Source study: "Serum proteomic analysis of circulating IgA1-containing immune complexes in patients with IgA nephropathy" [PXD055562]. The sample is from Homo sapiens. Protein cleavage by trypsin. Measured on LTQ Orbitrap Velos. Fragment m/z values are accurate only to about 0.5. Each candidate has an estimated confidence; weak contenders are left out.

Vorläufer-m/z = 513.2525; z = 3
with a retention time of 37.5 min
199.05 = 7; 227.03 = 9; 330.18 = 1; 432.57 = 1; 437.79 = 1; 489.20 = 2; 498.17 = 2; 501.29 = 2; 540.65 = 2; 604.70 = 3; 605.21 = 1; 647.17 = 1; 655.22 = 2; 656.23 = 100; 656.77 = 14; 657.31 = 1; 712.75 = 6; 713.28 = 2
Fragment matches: 604.70 y11++; 656.23 y12++ +C; 712.75 y13++ +L; 227.03 b2 +LL; 199.05 a2
Candidates: {"LLCQCLGFGSGHFR": "good"}
Mods: none
Calculated monoisotopic mass: 1536.7330 Da
Error: +1.8 ppm
Share of listed intensity explained: 79%
Backbone bonds with an ion: 3 of 13
From protein: Fibronectin (FN1, P02751)
Position in protein: 2322-2335
Neutral mass: 1536.736 Da